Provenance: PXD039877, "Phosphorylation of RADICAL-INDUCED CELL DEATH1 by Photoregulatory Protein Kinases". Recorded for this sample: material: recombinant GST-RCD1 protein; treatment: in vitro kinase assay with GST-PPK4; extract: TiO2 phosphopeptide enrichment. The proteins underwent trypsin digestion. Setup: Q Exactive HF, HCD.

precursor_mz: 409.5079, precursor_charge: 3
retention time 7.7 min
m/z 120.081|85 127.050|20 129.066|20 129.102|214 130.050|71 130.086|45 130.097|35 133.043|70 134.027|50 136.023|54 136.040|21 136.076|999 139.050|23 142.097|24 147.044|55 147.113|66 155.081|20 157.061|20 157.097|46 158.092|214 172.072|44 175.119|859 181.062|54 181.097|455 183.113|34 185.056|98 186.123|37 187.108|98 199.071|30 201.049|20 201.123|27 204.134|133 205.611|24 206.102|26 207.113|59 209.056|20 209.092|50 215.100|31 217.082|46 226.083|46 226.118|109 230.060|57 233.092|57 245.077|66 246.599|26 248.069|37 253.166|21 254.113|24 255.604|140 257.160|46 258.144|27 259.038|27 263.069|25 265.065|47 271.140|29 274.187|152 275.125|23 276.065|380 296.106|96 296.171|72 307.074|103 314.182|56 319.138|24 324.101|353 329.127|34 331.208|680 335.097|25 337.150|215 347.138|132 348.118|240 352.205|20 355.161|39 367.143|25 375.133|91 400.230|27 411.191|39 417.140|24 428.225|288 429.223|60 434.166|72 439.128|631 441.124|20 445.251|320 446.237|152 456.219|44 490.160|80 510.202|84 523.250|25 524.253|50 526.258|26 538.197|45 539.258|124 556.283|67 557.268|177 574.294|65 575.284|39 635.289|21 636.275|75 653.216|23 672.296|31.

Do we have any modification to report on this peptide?
Yes. On the peptide: carbamidomethylation on C2.

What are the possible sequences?
1. YC[Carbamidomethyl]DVDENGVR	0.99

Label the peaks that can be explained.
y1 175.119; y2 274.187; y3 331.208; y4 445.251; y5 574.294; b2 324.101; b3 439.128; b4 538.197; y1-NH3 158.092; y2-NH3 257.160; y3-NH3 314.182; y4-NH3 428.225; y5-H2O 556.283; y5-NH3 557.268; y6-NH3 672.296; a2 296.106; a4 510.202; int. GV-CO 129.102; int. GV 157.097; int. NG 172.072; int. DE-CO 217.082; int. DE 245.077; int. C[Carbamidomethyl]D-CO 248.069; int. NGV 271.140; int. C[Carbamidomethyl]D 276.065; int. C[Carbamidomethyl]DV 375.133; int. C[Carbamidomethyl]DVD 490.160; immonium C(cam) 133.043; immonium Y 136.076

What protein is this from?
Inactive poly [ADP-ribose] polymerase RCD1 (RCD1, Q8RY59), residues 378 to 387; the same sequence is also encoded elsewhere (other genes: 4).